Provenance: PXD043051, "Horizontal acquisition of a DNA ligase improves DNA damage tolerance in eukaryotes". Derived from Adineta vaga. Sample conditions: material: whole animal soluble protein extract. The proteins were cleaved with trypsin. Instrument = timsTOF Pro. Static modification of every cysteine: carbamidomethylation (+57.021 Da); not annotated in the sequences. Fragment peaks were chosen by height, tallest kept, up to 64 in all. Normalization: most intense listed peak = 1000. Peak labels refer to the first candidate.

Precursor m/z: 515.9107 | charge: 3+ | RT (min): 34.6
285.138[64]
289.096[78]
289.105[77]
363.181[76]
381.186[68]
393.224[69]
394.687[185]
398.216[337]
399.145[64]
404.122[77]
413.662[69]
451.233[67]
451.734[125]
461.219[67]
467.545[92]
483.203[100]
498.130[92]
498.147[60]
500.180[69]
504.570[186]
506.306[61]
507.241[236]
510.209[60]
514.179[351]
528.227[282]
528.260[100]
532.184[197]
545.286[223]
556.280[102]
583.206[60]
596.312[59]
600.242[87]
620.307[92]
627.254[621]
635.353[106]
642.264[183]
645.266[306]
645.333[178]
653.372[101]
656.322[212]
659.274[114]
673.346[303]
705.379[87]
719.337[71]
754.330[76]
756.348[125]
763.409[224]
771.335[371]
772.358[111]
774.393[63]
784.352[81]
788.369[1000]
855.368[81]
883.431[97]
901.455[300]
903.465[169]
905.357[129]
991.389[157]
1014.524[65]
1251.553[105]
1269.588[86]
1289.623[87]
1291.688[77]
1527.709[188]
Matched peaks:
- y3 +HNK, 398.22
- y4 +F, 545.29
- y5 +Q, 673.35
- y6 +D, 788.37
- y6(2+), 394.69
- y7 +I, 901.46
- y7(2+), 451.23
- y8 +I, 1014.52
- b2 +QC, 289.10
- b4 +QD, 532.18
- b5 +I, 645.27
- y3-17, 381.19
- y4-17, 528.26
- y5-17, 656.32
- y6-17, 771.34
- y7-18, 883.43
- y9-18(2+), 556.28
- y10-18(2+), 620.31
- b3-18, 399.15
- b4-18, 514.18
- b5-18, 627.25
- b7-18, 855.37
- FH internal, 285.14
- CQD internal, 404.12
Possible sequences:
* QCQDIIDQFHNK (99%)
Modifications: only the fixed ones
Elemental formula: C65H100N20O22S
Theoretical neutral mass: 1544.7042 Da
Precursor mass error: +3.9 ppm
Share of listed intensity explained: 55%
Bonds covered: 7 of 11
Residues whose order the peaks leave open: Q1-C2, Q3-D4, H10-K12